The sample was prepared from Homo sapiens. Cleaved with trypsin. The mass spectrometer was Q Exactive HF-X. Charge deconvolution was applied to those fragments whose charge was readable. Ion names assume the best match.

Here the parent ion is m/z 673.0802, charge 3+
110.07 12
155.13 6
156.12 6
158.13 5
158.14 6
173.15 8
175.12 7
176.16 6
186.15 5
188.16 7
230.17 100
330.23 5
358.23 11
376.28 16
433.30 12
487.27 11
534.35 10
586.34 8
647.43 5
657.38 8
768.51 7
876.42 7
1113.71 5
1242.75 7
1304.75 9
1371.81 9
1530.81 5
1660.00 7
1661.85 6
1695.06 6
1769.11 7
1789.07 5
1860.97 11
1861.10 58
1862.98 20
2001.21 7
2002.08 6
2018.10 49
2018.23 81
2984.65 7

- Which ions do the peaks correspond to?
  376.28 y1+ | 433.30 y2+ | 534.35 y3+ | 647.43 y4+ | 1660.00 y11+ | 358.23 b1+ | 487.27 b2+ | 586.34 b3+ | 657.38 b4+ | 1113.71 b6+ | 1242.75 b7+ | 330.23 a1+ | 230.17 cleaved tag

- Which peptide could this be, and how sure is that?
  [+229.1629]-QEVAVK[+229.1629]EQLTGK[+229.1629]
Reliability: 0.99

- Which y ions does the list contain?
  y1, y2, y3, y4 and y11.